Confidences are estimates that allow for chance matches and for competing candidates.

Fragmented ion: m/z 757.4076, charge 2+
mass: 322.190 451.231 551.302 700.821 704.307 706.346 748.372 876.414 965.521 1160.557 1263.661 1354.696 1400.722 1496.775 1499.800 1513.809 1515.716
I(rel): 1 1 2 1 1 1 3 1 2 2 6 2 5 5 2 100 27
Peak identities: 322.190 [b3], 451.231 [b4], 551.302 [b9-H2O 2+], 706.346 [y5-NH3], 1263.661 [y10], 1400.722 [y11], 1513.809 [precursor]
Possible sequences: {"IHAEVQLK[hydroxyisobutyryl]NYGR": 0.40}
Precursor neutral mass: 1512.801 Da

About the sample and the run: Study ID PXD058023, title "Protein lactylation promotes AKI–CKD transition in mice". The sample originates from Mus musculus. Sample conditions: material: kidney. For digestion, trypsin was used. Spectrometer: timsTOF Pro. Processing: isotope clusters collapsed and converted to charge 1; other peaks left as measured.